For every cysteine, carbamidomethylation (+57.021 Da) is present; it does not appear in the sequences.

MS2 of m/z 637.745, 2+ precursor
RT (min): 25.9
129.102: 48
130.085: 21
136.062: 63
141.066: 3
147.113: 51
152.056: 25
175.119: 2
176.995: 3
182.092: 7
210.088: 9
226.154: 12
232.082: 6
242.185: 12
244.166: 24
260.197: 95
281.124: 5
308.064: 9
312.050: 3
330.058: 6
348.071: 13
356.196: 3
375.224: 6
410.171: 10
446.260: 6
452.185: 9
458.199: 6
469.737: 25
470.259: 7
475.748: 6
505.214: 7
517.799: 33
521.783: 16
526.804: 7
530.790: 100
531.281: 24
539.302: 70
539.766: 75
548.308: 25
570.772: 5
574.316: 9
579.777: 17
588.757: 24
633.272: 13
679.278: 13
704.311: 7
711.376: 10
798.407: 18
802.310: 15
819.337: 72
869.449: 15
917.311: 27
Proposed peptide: S[Phospho]AS[Phospho]ASHQADIK
Probability: 99%
Not ruled out: none
Modified residues: phosphorylation on S1 and phosphorylation on S3
Formula: C45H77N15O24P2
Calculated monoisotopic mass: 1273.4741 Da
Explained intensity: 36%
Backbone bonds with an ion: 8 of 10
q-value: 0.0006
Protein: Delta(14)-sterol reductase LBR (LBR, Q14739)
Taxon: Homo sapiens
Labelled peaks:
129.102: 48 (y1-H2O)
130.085: 21 (y1-NH3)
136.062: 63 (?)
141.066: 3 (b2-H3PO4)
147.113: 51 (y1)
152.056: 25 (?)
175.119: 2 (?)
176.995: 3 (?)
182.092: 7 (?)
210.088: 9 (?)
226.154: 12 (?)
232.082: 6 (?)
242.185: 12 (y2-H2O)
244.166: 24 (?)
260.197: 95 (y2)
281.124: 5 (?)
308.064: 9 (b3-H3PO4)
312.050: 3 (?)
330.058: 6 (?)
348.071: 13 (?)
356.196: 3 (y6^2+)
375.224: 6 (y3)
410.171: 10 (?)
446.260: 6 (y4)
452.185: 9 (int. HQAD)
458.199: 6 (?)
469.737: 25 (y9-H3PO4^2+)
470.259: 7 (?)
475.748: 6 (?)
505.214: 7 (?)
517.799: 33 (?)
521.783: 16 (?)
526.804: 7 (?)
530.790: 100 (?)
531.281: 24 (?)
539.302: 70 (?)
539.766: 75 (?)
548.308: 25 (?)
570.772: 5 (?)
574.316: 9 (y5)
579.777: 17 (?)
588.757: 24 (parent-H3PO4^2+)
633.272: 13 (?)
679.278: 13 (?)
704.311: 7 (?)
711.376: 10 (y6)
798.407: 18 (y7)
802.310: 15 (?)
819.337: 72 (?)
869.449: 15 (y8)
917.311: 27 (b9-H3PO4)

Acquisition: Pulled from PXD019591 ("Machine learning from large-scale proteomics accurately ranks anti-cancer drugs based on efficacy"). Species sampled: Homo sapiens. The sample: material: cancer cell line. Digestion enzyme: trypsin. For these measurements the instrument was Q Exactive Plus.